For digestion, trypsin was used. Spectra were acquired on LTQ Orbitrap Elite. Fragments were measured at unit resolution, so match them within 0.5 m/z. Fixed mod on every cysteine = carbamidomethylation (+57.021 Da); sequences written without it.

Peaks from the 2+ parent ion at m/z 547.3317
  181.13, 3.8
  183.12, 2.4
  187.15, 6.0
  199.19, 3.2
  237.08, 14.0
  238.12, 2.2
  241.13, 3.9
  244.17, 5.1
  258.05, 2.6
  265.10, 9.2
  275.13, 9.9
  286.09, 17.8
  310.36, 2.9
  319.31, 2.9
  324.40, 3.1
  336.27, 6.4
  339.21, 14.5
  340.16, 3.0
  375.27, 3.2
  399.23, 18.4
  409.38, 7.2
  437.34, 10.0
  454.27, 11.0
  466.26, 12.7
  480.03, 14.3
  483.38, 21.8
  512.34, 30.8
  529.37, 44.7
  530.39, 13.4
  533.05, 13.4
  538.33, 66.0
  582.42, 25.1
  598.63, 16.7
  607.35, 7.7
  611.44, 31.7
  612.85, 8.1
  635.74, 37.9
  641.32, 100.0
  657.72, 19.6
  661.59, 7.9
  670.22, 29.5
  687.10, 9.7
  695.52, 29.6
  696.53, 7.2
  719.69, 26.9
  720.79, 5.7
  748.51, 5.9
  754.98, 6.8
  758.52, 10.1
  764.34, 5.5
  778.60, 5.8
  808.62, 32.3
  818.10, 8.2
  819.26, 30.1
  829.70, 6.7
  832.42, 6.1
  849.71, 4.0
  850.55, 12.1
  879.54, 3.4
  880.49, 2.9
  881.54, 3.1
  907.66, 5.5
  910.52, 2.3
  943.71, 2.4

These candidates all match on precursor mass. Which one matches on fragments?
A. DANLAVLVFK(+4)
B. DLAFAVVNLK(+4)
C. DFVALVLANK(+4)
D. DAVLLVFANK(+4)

Select D (DAVLLVFANK(+4)). Matched b and y ion counts: 4 for A, 2 for B, 7 for C and 16 for D.

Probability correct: 99%
Explained peaks: 538.33 (prec-18^2+), 808.62 (y7), 611.44 (b6), 512.34 (b5), 695.52 (y6), 582.42 (y5), 483.38 (y4), 399.23 (b4), 286.09 (b3), 466.26 (y4-17), 454.27 (y8^2+), 758.52 (b7), 265.10 (y2), 696.53 (y6 iso1), 336.27 (y3), 187.15 (b2), 907.66 (y8), 319.31 (y3-17), 943.71 (b9)